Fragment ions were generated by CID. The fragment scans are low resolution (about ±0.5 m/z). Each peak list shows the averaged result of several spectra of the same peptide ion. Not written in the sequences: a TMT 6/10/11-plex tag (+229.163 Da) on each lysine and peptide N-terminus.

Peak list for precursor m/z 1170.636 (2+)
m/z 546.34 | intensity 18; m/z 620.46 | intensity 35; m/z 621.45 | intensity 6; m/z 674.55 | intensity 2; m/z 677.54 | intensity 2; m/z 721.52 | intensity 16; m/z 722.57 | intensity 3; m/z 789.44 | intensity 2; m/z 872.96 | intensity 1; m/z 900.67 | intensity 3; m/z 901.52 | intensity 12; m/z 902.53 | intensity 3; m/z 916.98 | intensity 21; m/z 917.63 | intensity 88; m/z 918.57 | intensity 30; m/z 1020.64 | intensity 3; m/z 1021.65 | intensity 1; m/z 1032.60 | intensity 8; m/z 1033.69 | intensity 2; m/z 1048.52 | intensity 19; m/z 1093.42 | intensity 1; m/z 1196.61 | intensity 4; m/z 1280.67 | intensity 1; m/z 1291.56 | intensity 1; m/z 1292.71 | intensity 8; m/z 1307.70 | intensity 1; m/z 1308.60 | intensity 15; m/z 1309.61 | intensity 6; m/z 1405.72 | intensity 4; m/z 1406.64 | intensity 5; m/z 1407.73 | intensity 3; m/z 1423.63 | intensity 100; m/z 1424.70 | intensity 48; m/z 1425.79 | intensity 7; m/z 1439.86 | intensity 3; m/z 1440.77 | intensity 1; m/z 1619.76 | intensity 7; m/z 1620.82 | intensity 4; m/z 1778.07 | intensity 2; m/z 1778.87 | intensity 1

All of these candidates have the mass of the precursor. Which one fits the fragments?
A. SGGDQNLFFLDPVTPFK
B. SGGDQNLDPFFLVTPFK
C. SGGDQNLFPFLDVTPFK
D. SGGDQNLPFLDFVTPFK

SGGDQNLFFLDPVTPFK (A). Matches among the b and y ions: 13 for A, 8 for B, 10 for C and 7 for D.

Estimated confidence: confident
Peak assignments:
ion	m/z
b4	546.34
y3	620.46
y3 iso1	621.45
b5	674.55
y4	721.52
y4 iso1	722.57
y6-NH3	900.67
b7	901.52
b7 iso1	902.53
y6	917.63
y6 iso1	918.57
a8	1020.64
y7	1032.60
y7 iso1	1033.69
b8	1048.52
y9	1292.71
b10	1308.60
b10 iso1	1309.61
b11-H2O	1405.72
b11-NH3	1406.64
b11-NH3 iso1	1407.73
b11	1423.63
b11 iso1	1424.70
y10	1439.86
y10 iso1	1440.77
b13	1619.76
b13 iso1	1620.82
y13-NH3	1778.07
y13-NH3 iso1	1778.87